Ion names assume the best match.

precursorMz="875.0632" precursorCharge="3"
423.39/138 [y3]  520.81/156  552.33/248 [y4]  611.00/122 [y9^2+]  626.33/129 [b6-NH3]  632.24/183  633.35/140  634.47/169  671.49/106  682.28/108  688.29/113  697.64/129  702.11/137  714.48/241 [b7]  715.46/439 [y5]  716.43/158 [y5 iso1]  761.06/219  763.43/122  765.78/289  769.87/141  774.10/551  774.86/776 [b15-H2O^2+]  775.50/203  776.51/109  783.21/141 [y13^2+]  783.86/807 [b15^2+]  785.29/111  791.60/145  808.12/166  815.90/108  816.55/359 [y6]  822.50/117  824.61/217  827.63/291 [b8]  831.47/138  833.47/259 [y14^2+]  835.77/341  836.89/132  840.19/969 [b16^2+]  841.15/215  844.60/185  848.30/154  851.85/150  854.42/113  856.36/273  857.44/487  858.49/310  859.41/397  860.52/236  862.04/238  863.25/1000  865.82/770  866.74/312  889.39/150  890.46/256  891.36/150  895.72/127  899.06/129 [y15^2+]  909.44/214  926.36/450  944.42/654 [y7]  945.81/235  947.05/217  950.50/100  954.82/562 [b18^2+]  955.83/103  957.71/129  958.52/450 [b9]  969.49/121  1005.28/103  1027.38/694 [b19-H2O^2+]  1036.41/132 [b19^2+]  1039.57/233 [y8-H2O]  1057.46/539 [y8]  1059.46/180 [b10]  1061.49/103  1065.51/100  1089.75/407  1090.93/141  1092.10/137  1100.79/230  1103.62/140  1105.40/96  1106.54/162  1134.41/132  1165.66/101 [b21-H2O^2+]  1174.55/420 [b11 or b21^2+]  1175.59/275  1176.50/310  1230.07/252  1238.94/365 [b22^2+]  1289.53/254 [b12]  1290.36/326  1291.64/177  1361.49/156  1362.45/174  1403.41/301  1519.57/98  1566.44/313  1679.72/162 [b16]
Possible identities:
#1 MPTQNAALMTDDGGYIQTYEFEK: secure, 99%
Mods: none; Chemical formula: C114H171N27O40S2; Calculated monoisotopic mass: 2622.1618 Da; Intensity explained: 39%; Bonds covered: 13 of 22; Neutral mass: 2622.168 Da; Residues whose order the peaks leave open: M1-A7, F21-E22

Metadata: Organisms in this study: Bathymodiolus thermophilus and Bathymodiolus azoricus. Recorded for this sample: material: gill tissue. The enzyme used for digestion was trypsin. Fragment tolerance: 0.5 m/z.